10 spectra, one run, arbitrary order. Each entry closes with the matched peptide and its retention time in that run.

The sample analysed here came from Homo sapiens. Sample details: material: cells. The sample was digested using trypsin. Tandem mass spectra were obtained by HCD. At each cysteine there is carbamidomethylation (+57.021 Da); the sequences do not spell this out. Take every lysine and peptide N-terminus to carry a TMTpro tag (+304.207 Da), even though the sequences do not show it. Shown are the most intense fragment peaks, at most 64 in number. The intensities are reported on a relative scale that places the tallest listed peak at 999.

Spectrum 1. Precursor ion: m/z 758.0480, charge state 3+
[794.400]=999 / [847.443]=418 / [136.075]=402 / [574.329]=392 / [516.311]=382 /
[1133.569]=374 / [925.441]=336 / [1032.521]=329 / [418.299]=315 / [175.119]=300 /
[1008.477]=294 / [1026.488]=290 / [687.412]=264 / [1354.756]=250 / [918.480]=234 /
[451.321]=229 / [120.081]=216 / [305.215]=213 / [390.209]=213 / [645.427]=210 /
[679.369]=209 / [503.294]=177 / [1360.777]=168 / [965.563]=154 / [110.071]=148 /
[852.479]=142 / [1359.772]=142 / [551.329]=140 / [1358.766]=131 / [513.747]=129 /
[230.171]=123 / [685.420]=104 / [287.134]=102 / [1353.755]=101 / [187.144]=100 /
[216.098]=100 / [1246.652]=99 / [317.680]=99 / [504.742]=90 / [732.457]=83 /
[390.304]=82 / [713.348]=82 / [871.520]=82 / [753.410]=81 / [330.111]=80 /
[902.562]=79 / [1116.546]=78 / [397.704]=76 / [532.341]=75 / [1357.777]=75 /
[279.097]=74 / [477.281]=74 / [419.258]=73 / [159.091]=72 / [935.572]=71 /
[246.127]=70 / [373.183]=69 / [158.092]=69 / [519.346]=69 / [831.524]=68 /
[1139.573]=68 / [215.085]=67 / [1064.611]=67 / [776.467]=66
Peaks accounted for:
m/z 175.119: y1+ +R
m/z 390.209: y3+ +SQ
m/z 503.294: y4+ +L
m/z 574.329: y5+ +A
m/z 687.412: y6+ +I
m/z 847.443: y7+ +C
m/z 918.480: y8+ +A
m/z 1032.521: y9+ +N
m/z 1133.569: y10+ +T
m/z 1246.652: y11+ +L
m/z 516.311: b2+ +PN
m/z 679.369: b3+ +Y
m/z 794.400: b4+ +D
m/z 925.441: b5+ +M
m/z 1026.488: b6+ +T
m/z 1139.573: b7+ +L
m/z 158.092: y1-NH3+
m/z 373.183: y3-NH3+
m/z 1116.546: y10-NH3+
m/z 1008.477: b6-H2O+
m/z 216.098: internal TN
m/z 279.097: internal YD
m/z 287.134: internal TNA
m/z 136.075: immonium Y
m/z 305.215: tag ion
Best candidate: PNYDMTLTNACIALSQR (prob. 0.99)
Recorded at 67.4 min

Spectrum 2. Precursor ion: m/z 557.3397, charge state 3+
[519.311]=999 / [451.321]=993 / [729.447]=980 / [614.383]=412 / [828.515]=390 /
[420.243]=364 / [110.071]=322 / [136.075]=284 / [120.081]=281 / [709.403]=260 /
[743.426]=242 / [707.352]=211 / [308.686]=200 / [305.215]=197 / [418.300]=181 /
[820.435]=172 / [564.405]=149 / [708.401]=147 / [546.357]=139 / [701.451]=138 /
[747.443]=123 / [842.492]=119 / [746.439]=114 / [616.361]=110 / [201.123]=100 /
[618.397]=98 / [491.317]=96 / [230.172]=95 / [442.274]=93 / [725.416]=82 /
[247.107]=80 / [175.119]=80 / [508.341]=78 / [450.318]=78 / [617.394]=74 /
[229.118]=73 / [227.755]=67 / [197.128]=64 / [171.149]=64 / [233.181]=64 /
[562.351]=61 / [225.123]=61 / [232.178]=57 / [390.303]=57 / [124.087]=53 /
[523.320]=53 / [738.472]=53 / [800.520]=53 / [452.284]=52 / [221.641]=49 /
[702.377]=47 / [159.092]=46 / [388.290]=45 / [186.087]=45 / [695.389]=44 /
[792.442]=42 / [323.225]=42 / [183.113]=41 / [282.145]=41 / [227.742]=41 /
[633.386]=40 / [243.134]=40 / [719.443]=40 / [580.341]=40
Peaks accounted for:
m/z 451.321: y1+ +K
m/z 614.383: y2+ +Y
m/z 743.426: y3+ +E
m/z 842.492: y4+ +V
m/z 420.243: b1+ +D
m/z 519.311: b2+ +V
m/z 616.361: b3+ +P
m/z 729.447: b4+ +L
m/z 828.515: b5+ +V
m/z 725.416: y3-H2O+
m/z 491.317: a2+
m/z 701.451: a4+
m/z 800.520: a5+
m/z 197.128: internal VP
m/z 201.123: internal VE-CO
m/z 229.118: internal VE
m/z 136.075: immonium Y
m/z 305.215: tag ion
Best candidate: DVPLVVEYK (prob. 0.99)
Recorded at 65.0 min

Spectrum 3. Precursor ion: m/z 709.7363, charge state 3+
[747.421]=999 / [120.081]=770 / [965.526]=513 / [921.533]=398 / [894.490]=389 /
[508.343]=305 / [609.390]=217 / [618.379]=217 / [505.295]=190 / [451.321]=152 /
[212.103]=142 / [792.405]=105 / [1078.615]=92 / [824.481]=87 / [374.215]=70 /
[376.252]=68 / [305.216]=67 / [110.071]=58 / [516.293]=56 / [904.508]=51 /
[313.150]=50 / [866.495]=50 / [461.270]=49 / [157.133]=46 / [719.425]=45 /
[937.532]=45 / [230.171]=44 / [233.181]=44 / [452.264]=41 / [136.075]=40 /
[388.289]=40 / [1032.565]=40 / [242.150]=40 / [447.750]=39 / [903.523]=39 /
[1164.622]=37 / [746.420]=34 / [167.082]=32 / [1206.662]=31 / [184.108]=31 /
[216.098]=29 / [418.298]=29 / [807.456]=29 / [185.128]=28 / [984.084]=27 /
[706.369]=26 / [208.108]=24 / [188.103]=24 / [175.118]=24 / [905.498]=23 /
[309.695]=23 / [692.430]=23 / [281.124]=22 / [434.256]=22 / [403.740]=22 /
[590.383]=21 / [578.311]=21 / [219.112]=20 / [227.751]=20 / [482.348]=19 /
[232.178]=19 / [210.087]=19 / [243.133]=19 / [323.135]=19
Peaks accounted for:
m/z 451.321: y1+ +K
m/z 508.343: y2+ +G
m/z 609.390: y3+ +T
m/z 824.481: y5+ +NT
m/z 921.533: y6+ +P
m/z 461.270: y6++
m/z 376.252: b1+ +A
m/z 505.295: b2+ +E
m/z 618.379: b3+ +L
m/z 747.421: b4+ +E
m/z 894.490: b5+ +F
m/z 965.526: b6+ +A
m/z 1078.615: b7+ +I
m/z 1206.662: b8+ +Q
m/z 692.430: y4-H2O+
m/z 807.456: y5-NH3+
m/z 403.740: y5-H2O++
m/z 903.523: y6-H2O+
m/z 904.508: y6-NH3+
m/z 452.264: y6-H2O++
m/z 1032.565: y7-NH3+
m/z 516.293: y7-H2O++
m/z 590.383: a3+
m/z 719.425: a4+
m/z 866.495: a5+
m/z 937.532: a6+
m/z 157.133: internal AI-CO
m/z 184.108: internal PN-CO
m/z 185.128: internal AI
m/z 188.103: internal NT-CO
m/z 212.103: internal PN
m/z 216.098: internal NT
m/z 219.112: internal FA
m/z 242.150: internal IQ
m/z 243.133: internal EL
m/z 313.150: internal PNT
m/z 120.081: immonium F
m/z 305.216: tag ion
Best candidate: AELEFAIQPNTTGK (prob. 0.99)
Recorded at 66.3 min

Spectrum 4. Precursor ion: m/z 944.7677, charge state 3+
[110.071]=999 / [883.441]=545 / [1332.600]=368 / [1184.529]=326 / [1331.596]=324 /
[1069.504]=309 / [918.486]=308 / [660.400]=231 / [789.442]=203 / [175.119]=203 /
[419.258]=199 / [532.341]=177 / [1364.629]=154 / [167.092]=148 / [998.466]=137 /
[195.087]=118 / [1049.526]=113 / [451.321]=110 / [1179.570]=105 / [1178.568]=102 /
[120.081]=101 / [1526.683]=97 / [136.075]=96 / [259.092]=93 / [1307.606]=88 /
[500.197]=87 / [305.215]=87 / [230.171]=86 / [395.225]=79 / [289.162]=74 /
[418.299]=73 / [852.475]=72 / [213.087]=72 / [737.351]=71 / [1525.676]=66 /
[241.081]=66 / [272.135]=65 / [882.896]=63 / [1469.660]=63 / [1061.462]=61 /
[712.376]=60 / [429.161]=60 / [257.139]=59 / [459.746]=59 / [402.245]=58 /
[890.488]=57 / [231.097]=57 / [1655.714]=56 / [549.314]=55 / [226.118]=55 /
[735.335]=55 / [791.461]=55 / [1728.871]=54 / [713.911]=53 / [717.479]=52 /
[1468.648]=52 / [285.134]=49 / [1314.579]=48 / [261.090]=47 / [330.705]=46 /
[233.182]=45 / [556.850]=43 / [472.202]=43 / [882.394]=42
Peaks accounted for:
m/z 175.119: y1+ +R
m/z 289.162: y2+ +N
m/z 402.245: y3+ +L
m/z 549.314: y4+ +F
m/z 712.376: y5+ +Y
m/z 883.441: y7+ +GN
m/z 998.466: y8+ +D
m/z 1069.504: y9+ +A
m/z 1184.529: y10+ +D
m/z 1331.596: y11+ +F
m/z 1468.648: y12+ +H
m/z 1525.676: y13+ +G
m/z 419.258: b1+ +N
m/z 532.341: b2+ +L
m/z 660.400: b3+ +Q
m/z 789.442: b4+ +E
m/z 918.486: b5+ +E
m/z 1049.526: b6+ +M
m/z 1178.568: b7+ +E
m/z 1307.606: b8+ +E
m/z 1364.629: b9+ +G
m/z 882.394: b12++ +HFD
m/z 272.135: y2-NH3+
m/z 1314.579: y11-NH3+
m/z 890.488: a5+
m/z 167.092: internal GH-CO
m/z 195.087: internal GH
m/z 231.097: internal EE-CO
m/z 241.081: internal EE-H2O
m/z 257.139: internal HF-CO
m/z 259.092: internal EE
m/z 261.090: internal EM
m/z 285.134: internal HF
m/z 110.071: immonium H
m/z 120.081: immonium F
m/z 136.075: immonium Y
m/z 305.215: tag ion
m/z 882.896: b12++ M+1
m/z 1179.570: b7+ M+1
m/z 1332.600: y11+ M+1
m/z 1469.660: y12+ M+1
m/z 1526.683: y13+ M+1
Best candidate: NLQEEMEEGHFDADGNYFLNR (prob. 0.99)
Recorded at 66.9 min

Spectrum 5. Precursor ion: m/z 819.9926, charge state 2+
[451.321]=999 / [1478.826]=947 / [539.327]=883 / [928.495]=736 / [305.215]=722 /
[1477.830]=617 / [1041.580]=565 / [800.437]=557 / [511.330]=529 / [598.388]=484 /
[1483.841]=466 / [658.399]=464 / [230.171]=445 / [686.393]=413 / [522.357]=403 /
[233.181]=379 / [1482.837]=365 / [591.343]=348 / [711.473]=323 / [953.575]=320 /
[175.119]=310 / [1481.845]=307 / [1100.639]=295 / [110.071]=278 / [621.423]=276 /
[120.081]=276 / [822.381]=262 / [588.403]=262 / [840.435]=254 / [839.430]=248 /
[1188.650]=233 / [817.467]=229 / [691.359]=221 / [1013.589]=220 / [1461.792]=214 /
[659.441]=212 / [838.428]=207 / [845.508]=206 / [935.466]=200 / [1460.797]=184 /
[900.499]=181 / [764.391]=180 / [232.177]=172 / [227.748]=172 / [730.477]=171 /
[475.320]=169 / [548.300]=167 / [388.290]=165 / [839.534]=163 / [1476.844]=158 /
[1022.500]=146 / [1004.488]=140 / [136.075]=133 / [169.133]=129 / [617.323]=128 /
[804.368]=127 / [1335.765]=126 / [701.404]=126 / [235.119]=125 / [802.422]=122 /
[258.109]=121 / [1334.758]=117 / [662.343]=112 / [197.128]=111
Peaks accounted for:
m/z 451.321: y1+ +K
m/z 598.388: y2+ +F
m/z 711.473: y3+ +L
m/z 839.534: y4+ +Q
m/z 953.575: y5+ +N
m/z 1100.639: y6+ +F
m/z 539.327: b2+ +PH
m/z 686.393: b3+ +F
m/z 800.437: b4+ +N
m/z 928.495: b5+ +Q
m/z 1041.580: b6+ +L
m/z 1188.650: b7+ +F
m/z 511.330: a2+
m/z 658.399: a3+
m/z 900.499: a5+
m/z 1013.589: a6+
m/z 110.071: immonium H
m/z 120.081: immonium F
m/z 305.215: tag ion
Best candidate: PHFNQLFK (prob. 0.90)
Recorded at 51.5 min

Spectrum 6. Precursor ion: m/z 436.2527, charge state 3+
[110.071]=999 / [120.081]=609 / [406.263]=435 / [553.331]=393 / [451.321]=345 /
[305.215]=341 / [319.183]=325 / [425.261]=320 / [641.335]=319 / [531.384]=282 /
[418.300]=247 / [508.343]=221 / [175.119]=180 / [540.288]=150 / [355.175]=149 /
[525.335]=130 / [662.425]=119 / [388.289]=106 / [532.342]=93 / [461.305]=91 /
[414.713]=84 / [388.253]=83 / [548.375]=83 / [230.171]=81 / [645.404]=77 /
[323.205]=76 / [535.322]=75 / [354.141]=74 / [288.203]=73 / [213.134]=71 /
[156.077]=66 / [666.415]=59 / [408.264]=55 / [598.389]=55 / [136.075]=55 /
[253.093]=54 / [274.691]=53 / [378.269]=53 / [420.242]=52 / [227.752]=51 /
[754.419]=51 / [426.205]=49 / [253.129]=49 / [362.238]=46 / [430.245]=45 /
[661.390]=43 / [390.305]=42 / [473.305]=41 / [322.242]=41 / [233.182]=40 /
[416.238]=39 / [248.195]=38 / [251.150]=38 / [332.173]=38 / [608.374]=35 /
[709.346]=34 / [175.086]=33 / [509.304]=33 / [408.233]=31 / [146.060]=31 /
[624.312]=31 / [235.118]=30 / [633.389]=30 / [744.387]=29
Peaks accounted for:
m/z 175.119: y1+ +R
m/z 288.203: y2+ +I
m/z 425.261: y3+ +H
m/z 213.134: y3++
m/z 540.288: y4+ +D
m/z 641.335: y5+ +T
m/z 754.419: y6+ +I
m/z 406.263: b1+ +T
m/z 553.331: b2+ +F
m/z 666.415: b3+ +I
m/z 408.233: y3-NH3+
m/z 624.312: y5-NH3+
m/z 535.322: b2-H2O+
m/z 378.269: a1+
m/z 525.335: a2+
m/z 430.245: prec-H2O+++
m/z 251.150: internal HI
m/z 253.093: internal DH
m/z 354.141: internal TDH
m/z 110.071: immonium H
m/z 120.081: immonium F
m/z 305.215: tag ion
Best candidate: TFITDHIR (prob. 0.99)
Recorded at 33.9 min

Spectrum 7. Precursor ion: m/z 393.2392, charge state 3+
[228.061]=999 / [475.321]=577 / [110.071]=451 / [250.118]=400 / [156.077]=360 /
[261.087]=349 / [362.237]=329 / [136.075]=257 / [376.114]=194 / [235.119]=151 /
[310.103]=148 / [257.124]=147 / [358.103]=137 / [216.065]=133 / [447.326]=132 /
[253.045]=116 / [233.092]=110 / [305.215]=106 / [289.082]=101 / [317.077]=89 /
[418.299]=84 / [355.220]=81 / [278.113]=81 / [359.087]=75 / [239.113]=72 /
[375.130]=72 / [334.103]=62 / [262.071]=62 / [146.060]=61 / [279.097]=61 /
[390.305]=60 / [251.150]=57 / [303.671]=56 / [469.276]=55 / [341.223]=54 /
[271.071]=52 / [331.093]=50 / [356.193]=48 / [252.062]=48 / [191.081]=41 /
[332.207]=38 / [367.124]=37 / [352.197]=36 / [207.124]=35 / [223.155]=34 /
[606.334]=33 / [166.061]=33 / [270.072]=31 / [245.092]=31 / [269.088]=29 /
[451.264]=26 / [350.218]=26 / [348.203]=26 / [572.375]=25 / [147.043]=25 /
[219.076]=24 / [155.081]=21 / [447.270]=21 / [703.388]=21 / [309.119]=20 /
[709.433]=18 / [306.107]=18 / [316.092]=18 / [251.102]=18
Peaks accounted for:
m/z 156.077: y1+ +H
m/z 257.124: y2+ +T
m/z 356.193: y3+ +V
m/z 469.276: y4+ +L
m/z 606.334: y5+ +H
m/z 303.671: y5++
m/z 703.388: y6+ +P
m/z 352.197: y6++
m/z 362.237: b1+ +G
m/z 475.321: b2+ +I
m/z 572.375: b3+ +P
m/z 709.433: b4+ +H
m/z 355.220: b4++
m/z 239.113: y2-H2O+
m/z 451.264: y4-H2O+
m/z 447.326: a2+
m/z 348.203: internal IPH
m/z 350.218: internal HLV
m/z 447.270: internal PHLV
m/z 110.071: immonium H
m/z 305.215: tag ion
Best candidate: GIPHLVTH (prob. 0.99)
Recorded at 28.8 min

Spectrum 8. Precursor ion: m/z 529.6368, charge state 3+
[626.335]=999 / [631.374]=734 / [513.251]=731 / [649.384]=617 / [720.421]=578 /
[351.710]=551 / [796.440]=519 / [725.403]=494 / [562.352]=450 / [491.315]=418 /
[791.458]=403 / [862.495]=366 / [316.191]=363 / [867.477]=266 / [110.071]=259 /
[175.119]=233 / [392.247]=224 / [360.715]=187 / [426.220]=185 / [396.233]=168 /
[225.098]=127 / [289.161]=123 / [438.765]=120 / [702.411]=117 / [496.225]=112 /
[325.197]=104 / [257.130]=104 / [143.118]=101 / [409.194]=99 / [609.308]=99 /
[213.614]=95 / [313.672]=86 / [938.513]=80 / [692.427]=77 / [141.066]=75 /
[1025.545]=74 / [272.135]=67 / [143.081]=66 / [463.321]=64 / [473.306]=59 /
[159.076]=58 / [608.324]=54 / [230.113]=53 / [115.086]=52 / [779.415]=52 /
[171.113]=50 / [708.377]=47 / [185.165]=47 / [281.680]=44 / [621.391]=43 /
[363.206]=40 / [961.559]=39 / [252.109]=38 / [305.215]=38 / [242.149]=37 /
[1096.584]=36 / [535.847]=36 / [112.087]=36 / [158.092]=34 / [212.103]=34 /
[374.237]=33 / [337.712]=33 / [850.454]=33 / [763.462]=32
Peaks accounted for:
m/z 175.119: y1+ +R
m/z 289.161: y2+ +N
m/z 426.220: y3+ +H
m/z 213.614: y3++
m/z 513.251: y4+ +S
m/z 257.130: y4++
m/z 626.335: y5+ +L
m/z 313.672: y5++
m/z 725.403: y6+ +V
m/z 363.206: y6++
m/z 796.440: y7+ +A
m/z 867.477: y8+ +A
m/z 938.513: y9+ +A
m/z 1025.545: y10+ +S
m/z 1096.584: y11+ +A
m/z 392.247: b1+ +S
m/z 491.315: b2+ +V
m/z 562.352: b3+ +A
m/z 649.384: b4+ +S
m/z 720.421: b5+ +A
m/z 791.458: b6+ +A
m/z 862.495: b7+ +A
m/z 961.559: b8+ +V
m/z 158.092: y1-NH3+
m/z 272.135: y2-NH3+
m/z 409.194: y3-NH3+
m/z 496.225: y4-NH3+
m/z 608.324: y5-H2O+
m/z 609.308: y5-NH3+
m/z 708.377: y6-NH3+
m/z 779.415: y7-NH3+
m/z 850.454: y8-NH3+
m/z 473.306: b2-H2O+
m/z 631.374: b4-H2O+
m/z 702.411: b5-H2O+
m/z 463.321: a2+
m/z 621.391: a4+
m/z 692.427: a5+
m/z 763.462: a6+
m/z 115.086: internal AA-CO
m/z 141.066: internal AS-H2O
m/z 143.081: internal AA
m/z 143.118: internal VA-CO
m/z 159.076: internal AS
m/z 171.113: internal VA
m/z 212.103: internal ASA-H2O
m/z 225.098: internal SH
m/z 230.113: internal ASA
m/z 242.149: internal AAV
m/z 252.109: internal HN
m/z 110.071: immonium H
m/z 112.087: immonium R-NH3
m/z 305.215: tag ion
Best candidate: SVASAAAVLSHNR (prob. 0.99)
Recorded at 33.0 min

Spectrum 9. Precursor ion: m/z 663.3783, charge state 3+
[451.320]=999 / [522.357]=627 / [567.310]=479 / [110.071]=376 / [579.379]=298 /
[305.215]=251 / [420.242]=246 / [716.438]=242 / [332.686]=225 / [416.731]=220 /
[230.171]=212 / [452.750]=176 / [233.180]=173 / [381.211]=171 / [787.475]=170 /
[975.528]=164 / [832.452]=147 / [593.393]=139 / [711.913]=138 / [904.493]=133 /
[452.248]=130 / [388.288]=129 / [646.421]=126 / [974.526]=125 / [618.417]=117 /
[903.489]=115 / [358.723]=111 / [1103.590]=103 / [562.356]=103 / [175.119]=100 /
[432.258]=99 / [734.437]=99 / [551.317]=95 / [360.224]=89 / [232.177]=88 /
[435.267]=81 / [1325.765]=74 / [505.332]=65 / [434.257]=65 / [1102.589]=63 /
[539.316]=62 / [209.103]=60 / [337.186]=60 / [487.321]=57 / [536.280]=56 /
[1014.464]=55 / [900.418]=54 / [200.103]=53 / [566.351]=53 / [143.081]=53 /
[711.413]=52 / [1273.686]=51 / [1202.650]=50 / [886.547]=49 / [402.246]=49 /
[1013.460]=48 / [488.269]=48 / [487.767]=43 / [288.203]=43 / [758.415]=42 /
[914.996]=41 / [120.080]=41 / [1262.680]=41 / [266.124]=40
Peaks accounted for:
m/z 451.320: y1+ +K
m/z 579.379: y2+ +Q
m/z 716.438: y3+ +H
m/z 358.723: y3++
m/z 787.475: y4+ +A
m/z 886.547: y5+ +V
m/z 711.413: y11++
m/z 420.242: b1+ +D
m/z 567.310: b2+ +F
m/z 832.452: b5+ +PPA
m/z 903.489: b6+ +A
m/z 974.526: b7+ +A
m/z 1102.589: b8+ +Q
m/z 562.356: y2-NH3+
m/z 435.267: y5-NH3++
m/z 539.316: a2+
m/z 143.081: internal AA
m/z 200.103: internal AQ
m/z 209.103: internal AH
m/z 266.124: internal HQ
m/z 337.186: internal PPAA
m/z 536.280: internal PPAAAQ
m/z 110.071: immonium H
m/z 120.080: immonium F
m/z 305.215: tag ion
Best candidate: DFPPAAAQVAHQK (prob. 0.99)
Recorded at 36.9 min

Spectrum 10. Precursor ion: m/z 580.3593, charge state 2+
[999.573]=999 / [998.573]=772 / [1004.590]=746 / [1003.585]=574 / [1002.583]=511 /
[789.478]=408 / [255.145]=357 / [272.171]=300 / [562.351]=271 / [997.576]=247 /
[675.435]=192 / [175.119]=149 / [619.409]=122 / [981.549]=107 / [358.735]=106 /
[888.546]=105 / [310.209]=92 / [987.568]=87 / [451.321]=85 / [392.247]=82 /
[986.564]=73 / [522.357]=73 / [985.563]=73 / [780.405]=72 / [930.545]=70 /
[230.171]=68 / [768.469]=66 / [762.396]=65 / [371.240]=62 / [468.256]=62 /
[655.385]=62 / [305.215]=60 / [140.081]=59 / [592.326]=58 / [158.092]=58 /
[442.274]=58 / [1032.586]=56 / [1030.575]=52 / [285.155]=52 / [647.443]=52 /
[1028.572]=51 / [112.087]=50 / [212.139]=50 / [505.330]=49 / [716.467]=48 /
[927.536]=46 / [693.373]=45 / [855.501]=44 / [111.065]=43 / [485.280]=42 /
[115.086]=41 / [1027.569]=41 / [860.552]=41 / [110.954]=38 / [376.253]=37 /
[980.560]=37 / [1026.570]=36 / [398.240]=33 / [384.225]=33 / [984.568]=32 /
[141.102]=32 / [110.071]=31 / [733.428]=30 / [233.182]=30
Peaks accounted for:
m/z 175.119: y1+ +R
m/z 272.171: y2+ +P
m/z 371.240: y3+ +V
m/z 485.280: y4+ +N
m/z 655.385: y6+ +GI
m/z 768.469: y7+ +L
m/z 392.247: b1+ +S
m/z 505.330: b2+ +L
m/z 562.351: b3+ +G
m/z 675.435: b4+ +I
m/z 789.478: b5+ +N
m/z 888.546: b6+ +V
m/z 158.092: y1-NH3+
m/z 255.145: y2-NH3+
m/z 468.256: y4-NH3+
m/z 647.443: a4+
m/z 860.552: a6+
m/z 285.155: internal GIN
m/z 384.225: internal GINV
m/z 398.240: internal LGIN
m/z 112.087: immonium R-NH3
m/z 305.215: tag ion
Best candidate: SLGINVPR (prob. 0.99)
Recorded at 39.2 min